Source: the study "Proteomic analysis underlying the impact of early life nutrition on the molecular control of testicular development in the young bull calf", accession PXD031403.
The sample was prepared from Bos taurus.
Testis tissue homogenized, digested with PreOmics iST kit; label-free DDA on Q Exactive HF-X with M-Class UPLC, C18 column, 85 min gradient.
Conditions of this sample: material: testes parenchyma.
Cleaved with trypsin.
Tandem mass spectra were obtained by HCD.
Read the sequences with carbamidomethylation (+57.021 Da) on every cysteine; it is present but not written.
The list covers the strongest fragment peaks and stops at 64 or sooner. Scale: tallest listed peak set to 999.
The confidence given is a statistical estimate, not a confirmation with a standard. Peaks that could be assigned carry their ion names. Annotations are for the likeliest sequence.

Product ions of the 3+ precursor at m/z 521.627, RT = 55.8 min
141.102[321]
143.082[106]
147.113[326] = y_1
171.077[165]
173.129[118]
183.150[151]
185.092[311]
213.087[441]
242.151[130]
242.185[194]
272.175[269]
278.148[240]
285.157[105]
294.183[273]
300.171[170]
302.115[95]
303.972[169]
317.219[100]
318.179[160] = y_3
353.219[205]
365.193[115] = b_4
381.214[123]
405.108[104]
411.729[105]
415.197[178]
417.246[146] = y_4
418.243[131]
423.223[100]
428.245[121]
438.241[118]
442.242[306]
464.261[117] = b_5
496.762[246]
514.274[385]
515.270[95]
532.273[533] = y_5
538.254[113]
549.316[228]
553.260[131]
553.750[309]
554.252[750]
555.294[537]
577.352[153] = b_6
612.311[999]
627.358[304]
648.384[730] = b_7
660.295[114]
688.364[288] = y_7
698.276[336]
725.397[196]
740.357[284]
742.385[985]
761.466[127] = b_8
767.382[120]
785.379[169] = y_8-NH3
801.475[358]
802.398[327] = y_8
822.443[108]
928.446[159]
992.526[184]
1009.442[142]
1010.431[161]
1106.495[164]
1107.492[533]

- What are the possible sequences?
  VGHAVLAINGVDVNGK
Probability: 99%
Probable second peptide in the scan: IWDIGGQPR (2+, m/z 521.28): b_2 300.171, b_3 415.197, y_5 514.274, y_6 627.358, y_7 742.385